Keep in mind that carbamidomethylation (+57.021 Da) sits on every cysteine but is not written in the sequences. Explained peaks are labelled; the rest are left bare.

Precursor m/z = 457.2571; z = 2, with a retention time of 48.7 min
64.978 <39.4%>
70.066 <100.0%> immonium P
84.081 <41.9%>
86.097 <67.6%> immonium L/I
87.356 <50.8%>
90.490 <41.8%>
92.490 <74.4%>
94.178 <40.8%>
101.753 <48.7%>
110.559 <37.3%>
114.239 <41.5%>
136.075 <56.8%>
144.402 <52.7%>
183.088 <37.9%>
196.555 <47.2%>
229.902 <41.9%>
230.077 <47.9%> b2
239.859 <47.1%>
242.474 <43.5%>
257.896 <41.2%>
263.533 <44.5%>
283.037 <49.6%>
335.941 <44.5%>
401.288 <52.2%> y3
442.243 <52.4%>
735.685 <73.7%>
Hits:
- DNPSVLIR (prob. 85%)
Modified residues: none | Precursor mass error: -3.5 ppm | Bonds covered: 2 of 7 | Source protein: Dicarboxylate carrier UCP2 (UCP1, A0A671VW90) | Protein positions: 108-115 | Species: Sparus aurata | Residues whose order the peaks leave open: D1-N2, P3-V5, L6-R8

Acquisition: The origin of the sample is Sparus aurata. Enzyme used for proteolysis: trypsin. Instrument for these spectra: Q Exactive.